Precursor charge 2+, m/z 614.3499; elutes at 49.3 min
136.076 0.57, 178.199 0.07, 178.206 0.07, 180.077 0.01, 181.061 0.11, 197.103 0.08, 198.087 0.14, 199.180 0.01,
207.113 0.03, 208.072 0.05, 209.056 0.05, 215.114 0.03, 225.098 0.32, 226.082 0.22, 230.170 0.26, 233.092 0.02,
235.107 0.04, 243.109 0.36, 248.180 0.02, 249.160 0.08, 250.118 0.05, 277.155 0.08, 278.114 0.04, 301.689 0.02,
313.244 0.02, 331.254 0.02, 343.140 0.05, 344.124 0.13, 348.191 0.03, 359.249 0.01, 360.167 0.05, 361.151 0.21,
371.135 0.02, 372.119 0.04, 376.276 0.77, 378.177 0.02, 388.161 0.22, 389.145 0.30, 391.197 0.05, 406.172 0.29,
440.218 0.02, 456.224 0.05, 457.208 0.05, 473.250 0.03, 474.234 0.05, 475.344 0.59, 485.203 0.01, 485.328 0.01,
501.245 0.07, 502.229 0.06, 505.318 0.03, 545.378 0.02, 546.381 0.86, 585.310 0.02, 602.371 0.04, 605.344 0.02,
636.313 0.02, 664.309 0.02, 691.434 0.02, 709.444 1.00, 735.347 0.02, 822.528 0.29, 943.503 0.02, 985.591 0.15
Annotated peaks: 376.276 [y1+ +K(+229.16)], 475.344 [y2+ +V], 546.381 [y3+ +A], 709.444 [y4+ +Y], 822.528 [y5+ +L], 985.591 [y6+ +Y], 243.109 [b2+ +QN], 406.172 [b3+ +Y], 359.249 [y1-NH3+], 691.434 [y4-H2O+], 225.098 [b2-H2O+], 226.082 [b2-NH3+], 388.161 [b3-H2O+], 389.145 [b3-NH3+], 501.245 [b4-H2O+], 502.229 [b4-NH3+], 664.309 [b5-H2O+], 735.347 [b6-H2O+], 215.114 [a2+], 378.177 [a3+], 605.344 [parent-H2O++], 207.113 [internal YA-CO], 235.107 [internal YA], 249.160 [internal YL-CO], 250.118 [internal NY-CO], 277.155 [internal YL], 278.114 [internal NY], 348.191 [internal LYA], 391.197 [internal NYL], 440.218 [internal YLY], 136.076 [immonium Y], 230.170 [tag ion]
Best candidate: QNYLYAVK(+229.16)
Est. probability: 0.99
Mods: a TMT 6/10/11-plex tag on K8 | From protein: NADH dehydrogenase [ubiquinone] 1 subunit C2 (Ndufc2, Q9CQ54) | Position in protein: 79-86 | Species: Mus musculus | Observed mass: 1226.685 Da

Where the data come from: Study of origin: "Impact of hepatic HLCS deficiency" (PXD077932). The sample was obtained from Mus musculus. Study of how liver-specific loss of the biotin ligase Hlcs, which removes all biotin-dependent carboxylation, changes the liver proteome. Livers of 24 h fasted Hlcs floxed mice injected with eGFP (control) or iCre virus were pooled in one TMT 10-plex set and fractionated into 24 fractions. Experimental condition: run type: fraction series; material: liver; genotype: Hlcs floxed; time: 24 h fasted; tmt mix: eGFP-injected control and iCre-injected Hlcs liver knockout; fraction: 14. For digestion, trypsin was used. Instrument and fragmentation method: Orbitrap Fusion Lumos, HCD.